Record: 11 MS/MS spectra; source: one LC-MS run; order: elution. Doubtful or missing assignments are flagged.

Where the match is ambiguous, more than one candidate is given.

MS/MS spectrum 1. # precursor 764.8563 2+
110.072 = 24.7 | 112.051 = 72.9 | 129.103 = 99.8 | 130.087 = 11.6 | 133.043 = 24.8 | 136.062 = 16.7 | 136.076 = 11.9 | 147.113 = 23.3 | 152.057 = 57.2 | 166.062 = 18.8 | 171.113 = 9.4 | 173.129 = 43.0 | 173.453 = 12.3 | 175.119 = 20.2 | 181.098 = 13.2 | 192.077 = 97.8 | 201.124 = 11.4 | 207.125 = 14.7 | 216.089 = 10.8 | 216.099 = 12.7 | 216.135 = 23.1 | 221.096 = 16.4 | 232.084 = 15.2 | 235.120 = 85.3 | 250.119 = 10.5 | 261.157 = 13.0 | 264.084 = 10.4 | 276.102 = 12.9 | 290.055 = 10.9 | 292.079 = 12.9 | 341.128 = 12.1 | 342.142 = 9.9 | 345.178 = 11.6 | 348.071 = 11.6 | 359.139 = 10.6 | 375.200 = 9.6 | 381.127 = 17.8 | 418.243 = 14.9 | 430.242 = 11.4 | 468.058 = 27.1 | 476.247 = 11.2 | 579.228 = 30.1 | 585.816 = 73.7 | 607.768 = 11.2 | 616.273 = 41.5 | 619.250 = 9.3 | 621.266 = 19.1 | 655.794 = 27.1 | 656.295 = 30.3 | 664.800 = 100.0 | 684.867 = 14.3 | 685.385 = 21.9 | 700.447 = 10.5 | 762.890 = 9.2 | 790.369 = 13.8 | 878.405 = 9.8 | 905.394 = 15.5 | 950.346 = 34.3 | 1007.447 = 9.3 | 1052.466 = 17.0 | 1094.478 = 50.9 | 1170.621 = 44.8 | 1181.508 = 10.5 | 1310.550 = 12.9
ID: SIPHSELC[+57.0215]ETNNK (99%)
Identified fragments: 664.800 y11++, 129.103 y1-H2O+, 1094.478 y9+, 173.129 a2+, 616.273 y10++, 656.295 y11-H2O++ isotope, 655.794 y11-H2O++, 133.043 C(cam) immonium, 110.072 H immonium, 147.113 y1+, 261.157 y2+, 130.087 y1-NH3+, 201.124 b2+, 476.247 y4+, 878.405 y7+, 375.200 y3+, 1007.447 y8+

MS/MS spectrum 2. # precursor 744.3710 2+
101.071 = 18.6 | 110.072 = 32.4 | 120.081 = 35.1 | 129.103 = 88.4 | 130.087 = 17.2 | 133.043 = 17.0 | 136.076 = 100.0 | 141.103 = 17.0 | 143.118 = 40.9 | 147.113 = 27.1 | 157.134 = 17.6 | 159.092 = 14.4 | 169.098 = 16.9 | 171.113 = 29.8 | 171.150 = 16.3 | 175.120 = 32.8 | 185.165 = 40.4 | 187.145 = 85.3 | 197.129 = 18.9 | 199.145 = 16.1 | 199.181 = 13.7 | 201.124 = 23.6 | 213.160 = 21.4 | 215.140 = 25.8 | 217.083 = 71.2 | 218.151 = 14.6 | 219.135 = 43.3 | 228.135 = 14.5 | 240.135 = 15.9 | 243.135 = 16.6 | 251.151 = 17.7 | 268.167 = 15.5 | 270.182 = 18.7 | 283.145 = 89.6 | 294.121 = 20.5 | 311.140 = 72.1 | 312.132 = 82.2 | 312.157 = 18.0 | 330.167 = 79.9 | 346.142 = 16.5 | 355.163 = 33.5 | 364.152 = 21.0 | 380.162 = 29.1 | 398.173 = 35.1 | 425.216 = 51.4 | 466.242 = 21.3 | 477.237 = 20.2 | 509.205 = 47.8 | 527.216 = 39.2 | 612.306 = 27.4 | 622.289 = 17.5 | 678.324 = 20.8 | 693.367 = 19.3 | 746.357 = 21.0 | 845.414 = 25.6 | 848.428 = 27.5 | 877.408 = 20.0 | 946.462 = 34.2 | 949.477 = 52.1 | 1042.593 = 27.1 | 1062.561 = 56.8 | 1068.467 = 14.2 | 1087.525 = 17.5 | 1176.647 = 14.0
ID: VAVMGC[+57.0215]VVNGPGEAK (90%)
Identified fragments: 129.103 y1-H2O+, 330.167 y3-NH3+, 143.118 a2+, 171.113 b2+, 147.113 y1+, 201.124 y2-NH3+, 270.182 b3+, 1087.525 y11+, 130.087 y1-NH3+, 133.043 C(cam) immonium, 218.151 y2+

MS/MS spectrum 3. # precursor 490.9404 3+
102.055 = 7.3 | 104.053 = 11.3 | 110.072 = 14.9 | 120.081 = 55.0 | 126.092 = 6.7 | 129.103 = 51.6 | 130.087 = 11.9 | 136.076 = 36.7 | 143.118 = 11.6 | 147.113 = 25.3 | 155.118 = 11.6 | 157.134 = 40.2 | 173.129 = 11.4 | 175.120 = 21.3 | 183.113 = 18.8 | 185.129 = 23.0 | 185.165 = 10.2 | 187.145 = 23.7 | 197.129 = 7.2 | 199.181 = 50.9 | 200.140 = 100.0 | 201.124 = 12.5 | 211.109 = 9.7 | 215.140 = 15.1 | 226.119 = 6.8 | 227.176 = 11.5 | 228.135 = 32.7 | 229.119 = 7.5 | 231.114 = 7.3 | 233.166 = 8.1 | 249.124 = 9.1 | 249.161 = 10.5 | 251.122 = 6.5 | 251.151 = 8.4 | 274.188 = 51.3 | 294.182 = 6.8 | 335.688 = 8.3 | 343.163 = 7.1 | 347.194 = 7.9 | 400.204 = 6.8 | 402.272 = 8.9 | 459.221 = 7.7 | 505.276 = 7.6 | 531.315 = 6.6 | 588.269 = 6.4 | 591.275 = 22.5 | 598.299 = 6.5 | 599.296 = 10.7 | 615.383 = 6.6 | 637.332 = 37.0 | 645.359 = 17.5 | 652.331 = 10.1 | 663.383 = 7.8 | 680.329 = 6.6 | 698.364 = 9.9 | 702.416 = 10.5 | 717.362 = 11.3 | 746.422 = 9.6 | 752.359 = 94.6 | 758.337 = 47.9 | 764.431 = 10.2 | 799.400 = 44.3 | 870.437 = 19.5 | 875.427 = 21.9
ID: TFHVGGVASNVAAIK (90%)
Identified fragments: 120.081 F immonium, 129.103 y1-H2O+, 147.113 y1+, 110.072 H immonium, 130.087 y1-NH3+, 599.296 b6+, 702.416 y7+, 698.364 b7+, 249.124 b2+, 402.272 y4+, 231.114 b2-H2O+, 615.383 y6+

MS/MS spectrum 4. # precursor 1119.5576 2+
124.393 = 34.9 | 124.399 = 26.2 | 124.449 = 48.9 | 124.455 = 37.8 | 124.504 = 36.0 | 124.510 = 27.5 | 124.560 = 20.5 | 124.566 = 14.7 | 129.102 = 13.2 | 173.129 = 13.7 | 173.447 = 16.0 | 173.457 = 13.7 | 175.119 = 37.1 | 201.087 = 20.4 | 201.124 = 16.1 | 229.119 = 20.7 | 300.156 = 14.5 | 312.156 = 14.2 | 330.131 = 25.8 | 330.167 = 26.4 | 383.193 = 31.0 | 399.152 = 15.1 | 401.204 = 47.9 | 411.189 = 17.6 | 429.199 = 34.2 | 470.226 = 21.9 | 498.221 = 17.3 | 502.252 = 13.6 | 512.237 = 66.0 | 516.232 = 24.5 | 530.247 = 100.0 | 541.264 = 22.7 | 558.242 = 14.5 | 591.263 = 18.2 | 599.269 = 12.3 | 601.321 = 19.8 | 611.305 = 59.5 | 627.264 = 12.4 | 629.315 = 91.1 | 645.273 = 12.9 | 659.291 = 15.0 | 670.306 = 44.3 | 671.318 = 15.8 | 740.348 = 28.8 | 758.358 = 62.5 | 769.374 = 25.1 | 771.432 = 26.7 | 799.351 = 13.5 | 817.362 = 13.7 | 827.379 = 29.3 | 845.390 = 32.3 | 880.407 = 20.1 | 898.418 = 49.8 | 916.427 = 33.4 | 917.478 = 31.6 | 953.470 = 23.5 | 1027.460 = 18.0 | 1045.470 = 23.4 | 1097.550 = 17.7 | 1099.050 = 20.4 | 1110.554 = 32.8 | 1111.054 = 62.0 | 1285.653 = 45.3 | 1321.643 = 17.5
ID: YGAGAVFMRPAAEGTGISAGGAAR (60%); alternatively anything else (40%)
Identified fragments: 1111.054 p-NH3++, 1285.653 y15+, 175.119 y1+, 1110.554 p-H2O++, 917.478 y11+, 953.470 b9+, 1321.643 b13+

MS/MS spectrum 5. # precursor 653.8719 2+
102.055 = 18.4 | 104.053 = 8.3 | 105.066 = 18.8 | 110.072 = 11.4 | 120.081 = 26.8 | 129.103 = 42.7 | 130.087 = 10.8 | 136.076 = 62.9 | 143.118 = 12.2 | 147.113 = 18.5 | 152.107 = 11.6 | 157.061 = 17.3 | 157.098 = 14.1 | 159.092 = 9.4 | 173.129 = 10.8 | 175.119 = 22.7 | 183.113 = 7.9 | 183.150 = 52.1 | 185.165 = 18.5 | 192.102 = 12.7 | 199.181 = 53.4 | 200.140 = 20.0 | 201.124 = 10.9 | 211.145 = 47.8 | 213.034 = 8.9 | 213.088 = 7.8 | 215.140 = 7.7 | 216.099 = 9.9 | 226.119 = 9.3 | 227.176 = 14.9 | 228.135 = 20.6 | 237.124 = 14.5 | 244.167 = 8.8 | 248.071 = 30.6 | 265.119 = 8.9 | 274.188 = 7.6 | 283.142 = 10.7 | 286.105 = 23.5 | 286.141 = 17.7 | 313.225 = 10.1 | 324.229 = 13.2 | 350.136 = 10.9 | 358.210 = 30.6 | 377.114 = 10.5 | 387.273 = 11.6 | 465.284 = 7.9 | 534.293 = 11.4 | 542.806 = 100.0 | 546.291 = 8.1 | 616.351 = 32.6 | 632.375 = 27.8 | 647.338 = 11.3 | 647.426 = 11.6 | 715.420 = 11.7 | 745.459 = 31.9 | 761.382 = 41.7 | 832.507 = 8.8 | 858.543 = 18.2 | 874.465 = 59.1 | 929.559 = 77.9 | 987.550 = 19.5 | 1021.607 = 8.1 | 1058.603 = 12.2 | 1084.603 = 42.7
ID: VGEYLISELRK (99%)
Identified fragments: 136.076 Y immonium, 129.103 a2+, 745.459 y6+, 632.375 y5+, 147.113 y1+, 102.055 E immonium, 858.543 y7+, 286.141 b3+, 157.098 b2+, 130.087 y1-NH3+, 1021.607 y8+

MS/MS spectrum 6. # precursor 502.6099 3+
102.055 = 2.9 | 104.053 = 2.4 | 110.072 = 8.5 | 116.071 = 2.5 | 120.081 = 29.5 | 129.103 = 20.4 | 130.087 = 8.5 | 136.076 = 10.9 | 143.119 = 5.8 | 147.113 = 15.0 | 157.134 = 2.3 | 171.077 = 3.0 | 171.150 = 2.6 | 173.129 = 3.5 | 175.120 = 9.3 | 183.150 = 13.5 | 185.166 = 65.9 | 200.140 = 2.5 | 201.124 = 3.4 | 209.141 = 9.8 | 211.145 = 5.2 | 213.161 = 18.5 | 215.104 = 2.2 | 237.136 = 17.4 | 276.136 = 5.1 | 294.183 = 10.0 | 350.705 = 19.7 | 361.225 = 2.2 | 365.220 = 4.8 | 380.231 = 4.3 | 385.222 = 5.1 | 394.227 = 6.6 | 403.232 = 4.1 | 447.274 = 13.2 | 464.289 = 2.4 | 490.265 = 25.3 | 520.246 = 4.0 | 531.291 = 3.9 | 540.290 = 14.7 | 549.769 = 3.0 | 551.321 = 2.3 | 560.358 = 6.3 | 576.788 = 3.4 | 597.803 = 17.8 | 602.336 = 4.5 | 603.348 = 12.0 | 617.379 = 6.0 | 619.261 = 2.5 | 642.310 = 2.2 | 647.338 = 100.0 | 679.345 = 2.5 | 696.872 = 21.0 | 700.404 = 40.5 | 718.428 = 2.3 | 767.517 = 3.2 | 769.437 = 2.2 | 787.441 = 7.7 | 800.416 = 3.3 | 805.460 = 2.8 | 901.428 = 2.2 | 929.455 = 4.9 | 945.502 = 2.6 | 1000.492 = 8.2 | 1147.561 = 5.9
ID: LVVDMIRGQEAFK (99%)
Identified fragments: 647.338 y11++, 185.166 a2+, 120.081 F immonium, 696.872 y12++, 129.103 y1-H2O+, 213.161 b2+, 597.803 y10++, 147.113 y1+, 540.290 y9++, 294.183 y2+, 130.087 y1-NH3+, 365.220 y3+, 102.055 E immonium, 679.345 y6+, 104.053 M immonium, 215.104 int(VD)
Probably mixed in: HVPILGTSPISIDR, 3+, precursor 502.29. Ions: 175.120 y1+, 237.136 b2+, 403.232 y3+, 447.274 b4+, 490.265 y4+, 560.358 b5+, 603.348 y5+, 617.379 b6+, 700.404 y6+, 718.428 b7+, 805.460 b8+, 945.502 y9+

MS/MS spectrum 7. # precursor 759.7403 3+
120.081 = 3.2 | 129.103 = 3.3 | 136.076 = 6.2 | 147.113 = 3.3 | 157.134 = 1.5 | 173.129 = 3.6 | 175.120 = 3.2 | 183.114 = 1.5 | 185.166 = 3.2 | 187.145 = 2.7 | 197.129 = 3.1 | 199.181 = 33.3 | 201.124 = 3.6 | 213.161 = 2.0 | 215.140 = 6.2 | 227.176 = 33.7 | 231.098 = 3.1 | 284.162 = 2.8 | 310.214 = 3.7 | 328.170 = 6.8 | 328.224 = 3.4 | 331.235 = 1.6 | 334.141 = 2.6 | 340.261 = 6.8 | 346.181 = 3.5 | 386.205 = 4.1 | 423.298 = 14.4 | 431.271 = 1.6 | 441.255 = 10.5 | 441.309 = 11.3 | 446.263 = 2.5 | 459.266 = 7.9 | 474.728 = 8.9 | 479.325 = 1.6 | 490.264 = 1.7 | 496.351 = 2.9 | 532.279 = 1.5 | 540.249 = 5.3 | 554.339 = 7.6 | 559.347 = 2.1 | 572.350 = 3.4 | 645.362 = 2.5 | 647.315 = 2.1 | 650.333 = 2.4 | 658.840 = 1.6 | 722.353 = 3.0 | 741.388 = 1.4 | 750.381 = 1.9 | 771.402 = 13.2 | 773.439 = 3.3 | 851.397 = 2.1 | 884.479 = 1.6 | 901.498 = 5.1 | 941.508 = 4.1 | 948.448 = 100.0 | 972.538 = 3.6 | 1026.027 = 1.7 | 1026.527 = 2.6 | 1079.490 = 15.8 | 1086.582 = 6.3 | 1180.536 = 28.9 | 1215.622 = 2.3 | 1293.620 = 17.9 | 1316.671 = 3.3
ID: IIDENGGKLPDAIGIPEEQLR (90%)
Identified fragments: 227.176 b2+, 199.181 a2+, 771.402 y6+, 941.508 y8+, 386.205 y6++, 175.120 y1+, 1026.527 y19++ isotope, 1026.027 y19++, 884.479 y7+
Probably mixed in: LILTMPETMSVER, 2+, precursor 760.40. Ions: 340.261 b3+, 441.309 b4+, 490.264 y4+, 572.350 b5+, 722.353 y6+, 851.397 y7+, 948.448 y8+, 1079.490 y9+, 1180.536 y10+, 1293.620 y11+

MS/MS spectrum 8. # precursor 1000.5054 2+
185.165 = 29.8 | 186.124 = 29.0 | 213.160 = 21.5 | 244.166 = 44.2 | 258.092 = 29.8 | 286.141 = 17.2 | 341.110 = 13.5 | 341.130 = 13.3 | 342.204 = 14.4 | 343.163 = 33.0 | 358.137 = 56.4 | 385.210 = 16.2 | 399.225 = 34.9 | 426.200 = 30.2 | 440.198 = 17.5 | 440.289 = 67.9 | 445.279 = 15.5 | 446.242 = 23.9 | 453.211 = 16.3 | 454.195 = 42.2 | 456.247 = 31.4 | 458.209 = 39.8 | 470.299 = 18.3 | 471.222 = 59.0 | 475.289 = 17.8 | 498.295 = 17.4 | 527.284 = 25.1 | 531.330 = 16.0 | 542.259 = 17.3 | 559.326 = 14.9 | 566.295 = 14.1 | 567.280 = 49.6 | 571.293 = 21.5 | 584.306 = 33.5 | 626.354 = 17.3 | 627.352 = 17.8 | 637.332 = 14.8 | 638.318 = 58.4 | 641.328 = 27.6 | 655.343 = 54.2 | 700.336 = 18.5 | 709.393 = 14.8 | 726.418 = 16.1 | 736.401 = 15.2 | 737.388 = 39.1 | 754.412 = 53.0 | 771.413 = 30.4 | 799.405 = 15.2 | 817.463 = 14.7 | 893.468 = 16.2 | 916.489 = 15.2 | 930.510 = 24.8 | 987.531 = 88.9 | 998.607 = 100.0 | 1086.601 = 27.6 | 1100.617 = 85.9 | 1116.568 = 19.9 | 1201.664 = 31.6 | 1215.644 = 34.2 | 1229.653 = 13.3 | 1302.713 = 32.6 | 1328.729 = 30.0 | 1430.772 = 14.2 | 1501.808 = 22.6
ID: ISVNNNELEASIDQINAR (60%); alternatively anything else (40%)
Identified fragments: 987.531 y9+, 584.306 y5-NH3+, 1116.568 y10+, 916.489 y8+, 1229.653 y11+
Probably mixed in: VIEGVAQTTPSVMQLGAAVK, 2+, precursor 1000.05. Ions: 213.160 b2+, 342.204 b3+, 399.225 b4+, 445.279 y5+, 498.295 b5+, 817.463 y8+, 1100.617 y11+, 1201.664 y12+, 1302.713 y13+, 1430.772 y14+, 1501.808 y15+

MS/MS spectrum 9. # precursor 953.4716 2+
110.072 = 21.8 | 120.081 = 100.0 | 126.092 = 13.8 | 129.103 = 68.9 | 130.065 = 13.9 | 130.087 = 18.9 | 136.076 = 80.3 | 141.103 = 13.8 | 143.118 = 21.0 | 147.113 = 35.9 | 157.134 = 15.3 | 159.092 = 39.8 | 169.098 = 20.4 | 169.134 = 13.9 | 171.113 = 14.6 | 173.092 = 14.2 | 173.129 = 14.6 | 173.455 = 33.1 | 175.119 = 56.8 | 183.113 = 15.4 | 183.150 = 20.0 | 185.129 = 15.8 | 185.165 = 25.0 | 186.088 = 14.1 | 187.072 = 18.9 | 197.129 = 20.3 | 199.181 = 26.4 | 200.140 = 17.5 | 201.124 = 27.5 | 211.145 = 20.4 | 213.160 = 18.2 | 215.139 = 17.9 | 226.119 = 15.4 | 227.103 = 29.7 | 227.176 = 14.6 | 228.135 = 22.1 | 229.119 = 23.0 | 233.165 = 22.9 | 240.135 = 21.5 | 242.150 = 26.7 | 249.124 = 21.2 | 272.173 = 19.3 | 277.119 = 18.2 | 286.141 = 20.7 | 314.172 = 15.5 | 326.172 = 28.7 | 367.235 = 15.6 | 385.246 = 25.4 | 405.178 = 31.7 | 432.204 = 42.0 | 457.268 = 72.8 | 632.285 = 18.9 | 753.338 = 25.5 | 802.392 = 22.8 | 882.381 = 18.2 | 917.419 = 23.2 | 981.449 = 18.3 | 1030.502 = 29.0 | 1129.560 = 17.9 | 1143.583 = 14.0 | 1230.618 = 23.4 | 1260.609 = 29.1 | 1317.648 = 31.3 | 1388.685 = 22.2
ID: FEQLASSLIDAVAEPC[+57.0215]R (99%)
Identified fragments: 120.081 F immonium, 175.119 y1+, 432.204 y3+, 405.178 b3+, 1317.648 y12+, 1030.502 y9+, 242.150 int(AVA), 1230.618 y11+, 917.419 y8+, 802.392 y7+, 1388.685 y13+, 249.124 a2+, 286.141 int(DAV), 632.285 y5+, 277.119 b2+, 1143.583 y10+

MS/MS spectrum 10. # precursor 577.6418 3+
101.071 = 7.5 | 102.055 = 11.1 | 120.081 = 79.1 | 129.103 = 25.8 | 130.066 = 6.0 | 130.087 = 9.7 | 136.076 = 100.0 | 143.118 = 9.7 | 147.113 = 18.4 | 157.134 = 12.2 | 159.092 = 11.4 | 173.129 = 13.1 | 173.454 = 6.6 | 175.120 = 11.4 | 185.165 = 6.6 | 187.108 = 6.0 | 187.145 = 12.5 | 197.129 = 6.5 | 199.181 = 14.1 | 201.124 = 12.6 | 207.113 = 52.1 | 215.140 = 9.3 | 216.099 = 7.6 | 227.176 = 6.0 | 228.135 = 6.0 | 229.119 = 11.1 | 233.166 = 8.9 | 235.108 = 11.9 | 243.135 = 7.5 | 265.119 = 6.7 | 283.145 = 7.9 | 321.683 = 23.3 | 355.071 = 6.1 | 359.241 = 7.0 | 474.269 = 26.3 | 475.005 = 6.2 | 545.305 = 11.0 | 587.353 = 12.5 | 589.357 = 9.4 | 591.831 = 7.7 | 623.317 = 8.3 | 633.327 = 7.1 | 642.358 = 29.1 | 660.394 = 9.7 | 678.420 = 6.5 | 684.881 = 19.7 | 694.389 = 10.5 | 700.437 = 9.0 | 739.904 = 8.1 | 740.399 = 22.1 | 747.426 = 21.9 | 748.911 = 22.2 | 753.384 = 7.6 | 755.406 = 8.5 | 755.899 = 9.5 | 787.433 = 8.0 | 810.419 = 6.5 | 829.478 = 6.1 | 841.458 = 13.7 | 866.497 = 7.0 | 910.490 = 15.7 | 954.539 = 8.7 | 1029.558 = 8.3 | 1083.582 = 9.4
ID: AYQSVVELFYDRLK (99%)
Identified fragments: 136.076 Y immonium, 120.081 F immonium, 207.113 a2+, 129.103 y1-H2O+, 748.911 y12++, 740.399 y12-NH3++, 684.881 y11++, 147.113 y1+, 841.458 y6+, 201.124 int(VE-CO), 235.108 b2+, 229.119 int(VE), 102.055 E immonium, 694.389 y5+, 130.087 y1-NH3+, 1083.582 y8+, 215.140 int(EL-CO), 954.539 y7+, 739.904 y12-H2O++, 591.831 y9++, 216.099 int(QS), 243.135 int(EL), 101.071 Q immonium, 187.108 int(SV)

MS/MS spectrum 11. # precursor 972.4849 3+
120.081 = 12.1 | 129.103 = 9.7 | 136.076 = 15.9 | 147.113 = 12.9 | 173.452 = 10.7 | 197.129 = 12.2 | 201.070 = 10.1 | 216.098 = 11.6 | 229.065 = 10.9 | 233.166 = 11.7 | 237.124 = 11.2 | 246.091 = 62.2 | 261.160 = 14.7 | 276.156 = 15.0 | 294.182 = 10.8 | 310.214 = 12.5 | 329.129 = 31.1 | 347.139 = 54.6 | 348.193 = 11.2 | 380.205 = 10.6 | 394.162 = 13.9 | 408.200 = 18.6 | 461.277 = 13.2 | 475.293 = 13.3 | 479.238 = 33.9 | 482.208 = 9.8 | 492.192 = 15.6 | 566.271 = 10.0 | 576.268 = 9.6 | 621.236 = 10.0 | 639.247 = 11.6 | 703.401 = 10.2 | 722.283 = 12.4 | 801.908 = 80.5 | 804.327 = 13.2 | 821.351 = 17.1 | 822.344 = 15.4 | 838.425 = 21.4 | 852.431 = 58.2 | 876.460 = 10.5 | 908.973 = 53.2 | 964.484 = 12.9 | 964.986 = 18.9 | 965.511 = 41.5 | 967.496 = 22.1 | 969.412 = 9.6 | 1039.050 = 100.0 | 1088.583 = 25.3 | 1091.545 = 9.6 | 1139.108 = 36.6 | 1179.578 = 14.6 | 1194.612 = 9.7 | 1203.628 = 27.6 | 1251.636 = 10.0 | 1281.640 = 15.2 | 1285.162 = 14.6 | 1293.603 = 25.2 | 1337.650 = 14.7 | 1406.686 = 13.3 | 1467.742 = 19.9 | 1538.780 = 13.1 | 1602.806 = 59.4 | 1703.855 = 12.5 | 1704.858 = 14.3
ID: MNTYETVFILTPVLSDEQMKEAVEK (99%)
Identified fragments: 1039.050 y18++, 801.908 y14++, 246.091 b2+, 1602.806 y14+, 852.431 y15++, 347.139 b3+, 908.973 y16++, 965.511 y17++, 1139.108 y20++, 329.129 b3-H2O+, 1203.628 y21++, 1088.583 y19++, 1293.603 y11+, 821.351 b7-H2O+, 136.076 Y immonium, 492.192 b4-H2O+, 822.344 b7-NH3+, 276.156 y2+, 261.160 int(FI), 1285.162 y22++, 1704.858 y15+ isotope, 394.162 int(TYE), 1406.686 y12+, 475.293 int(FILT), 461.277 int(TVFI), 147.113 y1+, 1703.855 y15+, 310.214 int(PVL), 722.283 b6-H2O+, 197.129 int(PV), 120.081 F immonium, 233.166 int(FI-CO), 639.247 b5+, 216.098 int(NT), 348.193 int(TVF), 229.065 b2-NH3+, 703.401 y6+, 621.236 b5-H2O+, 129.103 y1-H2O+, 969.412 b8-NH3+, 1091.545 y9+

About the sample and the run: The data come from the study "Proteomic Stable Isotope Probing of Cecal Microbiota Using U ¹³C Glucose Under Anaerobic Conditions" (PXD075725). Conditions of this sample: organism: mouse cecal microbiota; treatment: 100% U-13C glucose labelling; medium: deoxygenated M9 medium with 0.3 g/L sodium thioglycolate; setting: anaerobic incubation. Digestion enzyme: trypsin. Instrument used: Orbitrap Fusion Lumos. Fragmentation used: HCD.